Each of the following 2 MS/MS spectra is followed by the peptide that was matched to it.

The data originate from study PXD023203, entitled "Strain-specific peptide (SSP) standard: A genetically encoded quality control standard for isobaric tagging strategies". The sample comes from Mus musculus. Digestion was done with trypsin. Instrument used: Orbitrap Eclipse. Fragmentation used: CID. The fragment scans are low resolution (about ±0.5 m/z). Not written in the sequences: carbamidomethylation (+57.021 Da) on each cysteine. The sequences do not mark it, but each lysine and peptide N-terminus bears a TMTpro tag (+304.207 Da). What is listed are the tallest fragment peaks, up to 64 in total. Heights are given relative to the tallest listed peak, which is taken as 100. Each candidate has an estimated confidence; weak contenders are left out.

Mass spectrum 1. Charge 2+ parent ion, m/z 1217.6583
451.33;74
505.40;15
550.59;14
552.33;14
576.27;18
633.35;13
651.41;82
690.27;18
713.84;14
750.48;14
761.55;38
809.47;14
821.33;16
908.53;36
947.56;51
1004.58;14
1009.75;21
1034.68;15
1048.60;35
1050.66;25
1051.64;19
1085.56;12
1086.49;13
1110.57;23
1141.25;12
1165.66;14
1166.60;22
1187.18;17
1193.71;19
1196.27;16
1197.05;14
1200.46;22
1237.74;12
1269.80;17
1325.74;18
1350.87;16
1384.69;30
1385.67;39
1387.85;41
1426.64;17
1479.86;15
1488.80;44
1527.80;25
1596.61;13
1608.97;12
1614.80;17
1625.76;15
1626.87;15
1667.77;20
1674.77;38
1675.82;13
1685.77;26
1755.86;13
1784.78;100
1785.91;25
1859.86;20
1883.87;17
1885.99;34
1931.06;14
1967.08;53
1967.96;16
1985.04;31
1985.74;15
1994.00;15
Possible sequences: {"HSQAVEELADQLEQTK": "probable, 90%"}
Ions assigned:
  451.33 y1
  552.33 y2
  1050.66 y6
  1165.66 y7
  1085.56 b7
  1269.80 b9
  1384.69 b10
  1625.76 b12
  1608.97 b12-NH3
  809.47 y4 or b5-H2O
  1051.64 y6+i
  1626.87 b12+i

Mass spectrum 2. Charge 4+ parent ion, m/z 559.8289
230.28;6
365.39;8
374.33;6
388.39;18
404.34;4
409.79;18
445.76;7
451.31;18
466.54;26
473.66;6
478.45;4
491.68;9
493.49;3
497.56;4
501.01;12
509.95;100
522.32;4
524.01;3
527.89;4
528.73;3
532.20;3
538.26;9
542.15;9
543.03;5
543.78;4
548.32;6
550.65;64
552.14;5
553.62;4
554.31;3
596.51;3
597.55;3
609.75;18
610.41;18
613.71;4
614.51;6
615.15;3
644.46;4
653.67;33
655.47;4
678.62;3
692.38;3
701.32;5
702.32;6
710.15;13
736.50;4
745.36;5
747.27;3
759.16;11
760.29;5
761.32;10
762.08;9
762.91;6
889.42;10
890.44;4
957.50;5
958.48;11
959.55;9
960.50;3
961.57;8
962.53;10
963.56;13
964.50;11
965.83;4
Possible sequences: {"AQGSVALSVTQDPARK": "confident, 99%"}
Ions assigned:
  451.31 y1
  388.39 y4(2+)
  653.67 y9(2+)
  710.15 y10(2+)
  409.79 b6(2+)
  466.54 b7(2+)
  509.95 b8(2+)
  550.65 b9-H2O(2+)
  609.75 y8(2+) or b10(2+)